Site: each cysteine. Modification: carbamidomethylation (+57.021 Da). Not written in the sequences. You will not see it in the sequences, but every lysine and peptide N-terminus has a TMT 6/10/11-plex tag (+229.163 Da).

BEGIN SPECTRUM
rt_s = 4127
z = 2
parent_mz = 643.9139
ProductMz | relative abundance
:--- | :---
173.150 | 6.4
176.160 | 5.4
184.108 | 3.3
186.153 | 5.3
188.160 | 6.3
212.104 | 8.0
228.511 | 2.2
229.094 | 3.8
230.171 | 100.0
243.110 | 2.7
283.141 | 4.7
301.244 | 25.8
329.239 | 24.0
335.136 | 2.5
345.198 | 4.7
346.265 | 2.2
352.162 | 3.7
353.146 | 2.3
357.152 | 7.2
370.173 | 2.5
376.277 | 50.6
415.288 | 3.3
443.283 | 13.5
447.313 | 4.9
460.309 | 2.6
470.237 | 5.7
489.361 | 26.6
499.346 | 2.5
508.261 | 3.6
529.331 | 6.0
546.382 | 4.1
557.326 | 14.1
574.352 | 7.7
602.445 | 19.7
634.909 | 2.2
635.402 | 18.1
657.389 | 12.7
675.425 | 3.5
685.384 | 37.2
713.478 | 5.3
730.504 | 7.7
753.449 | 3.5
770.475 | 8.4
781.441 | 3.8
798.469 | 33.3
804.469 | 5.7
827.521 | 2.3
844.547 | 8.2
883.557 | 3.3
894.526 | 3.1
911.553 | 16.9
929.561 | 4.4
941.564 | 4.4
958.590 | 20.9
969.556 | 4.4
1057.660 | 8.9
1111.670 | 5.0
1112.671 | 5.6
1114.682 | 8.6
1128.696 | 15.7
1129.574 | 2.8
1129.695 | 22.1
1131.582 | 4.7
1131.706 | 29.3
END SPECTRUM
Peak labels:
m/z 376.277: y1 +K
m/z 489.361: y2 +I
m/z 602.445: y3 +L
m/z 730.504: y4 +Q
m/z 844.547: y5 +N
m/z 958.590: y6 +N
m/z 329.239: b1 +V
m/z 443.283: b2 +N
m/z 557.326: b3 +N
m/z 685.384: b4 +Q
m/z 798.469: b5 +L
m/z 911.553: b6 +I
m/z 713.478: y4-NH3
m/z 827.521: y5-NH3
m/z 941.564: y6-NH3
m/z 781.441: b5-NH3
m/z 894.526: b6-NH3
m/z 301.244: a1
m/z 415.288: a2
m/z 529.331: a3
m/z 657.389: a4
m/z 770.475: a5
m/z 883.557: a6
m/z 634.909: precursor-H2O^2
m/z 635.402: precursor-NH3^2
m/z 229.094: NN internal
m/z 243.110: NQ internal
m/z 357.152: NNQ internal
m/z 470.237: NNQL internal
m/z 230.171: intact tag
Best match: VNNQLIK [99%]
Chemical formula: C52[13C]8H105N13[15N]2O15 | Precursor mass error: +0.7 ppm | Explained intensity: 70% | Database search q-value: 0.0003 | Observed mass: 1285.813 Da

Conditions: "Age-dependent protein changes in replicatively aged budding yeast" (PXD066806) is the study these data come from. Source organism: Saccharomyces cerevisiae. The study asks which nuclear proteins change in abundance in the earliest stages of replicative aging in budding yeast. Nuclei from young daughter cells (about 0-2 generations) and moderately aged mother cells (about 6-7 generations) from mini-chemostat aging devices were compared by TMT proteomics, with 5 biological replicates per group multiplexed together. Peptides were generated by digestion with trypsin. Data were collected on Q Exactive.